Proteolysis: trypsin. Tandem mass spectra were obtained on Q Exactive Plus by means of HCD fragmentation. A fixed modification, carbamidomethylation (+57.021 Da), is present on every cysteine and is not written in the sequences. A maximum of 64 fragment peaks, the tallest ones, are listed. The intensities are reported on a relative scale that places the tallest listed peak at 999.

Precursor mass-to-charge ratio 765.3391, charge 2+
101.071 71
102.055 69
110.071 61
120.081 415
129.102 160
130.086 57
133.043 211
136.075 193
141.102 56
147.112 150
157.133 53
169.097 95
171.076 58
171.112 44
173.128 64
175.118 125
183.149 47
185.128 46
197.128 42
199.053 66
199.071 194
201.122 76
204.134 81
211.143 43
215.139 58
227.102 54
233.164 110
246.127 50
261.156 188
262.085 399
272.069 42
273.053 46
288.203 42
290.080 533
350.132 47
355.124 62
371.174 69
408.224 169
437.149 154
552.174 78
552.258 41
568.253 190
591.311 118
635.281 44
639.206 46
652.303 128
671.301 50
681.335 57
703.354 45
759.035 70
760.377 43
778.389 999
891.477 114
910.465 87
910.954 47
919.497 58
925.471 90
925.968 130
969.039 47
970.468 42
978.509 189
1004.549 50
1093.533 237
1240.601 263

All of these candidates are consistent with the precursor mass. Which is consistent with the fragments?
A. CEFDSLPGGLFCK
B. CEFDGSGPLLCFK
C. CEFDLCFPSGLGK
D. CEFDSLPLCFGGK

D fits best.

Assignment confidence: very high
Annotation:
- immonium E, 102.055
- immonium F, 120.081
- y(1)-18, 129.102
- y(1)-17, 130.086
- a(1), 133.043
- y(1), 147.112
- int. SL-28, 173.128
- int. LP-28, 183.149
- int. SL, 201.122
- y(2), 204.134
- int. LP, 211.143
- y(3), 261.156
- a(2), 262.085
- b(2)-18, 272.069
- b(2), 290.080
- int. FDS, 350.132
- int. PLC, 371.174
- y(4), 408.224
- b(3), 437.149
- b(4), 552.174
- y(5), 568.253
- b(5), 639.206
- y(6), 681.335
- y(7), 778.389
- y(8), 891.477
- y(9), 978.509
- y(10), 1093.533
- y(11), 1240.601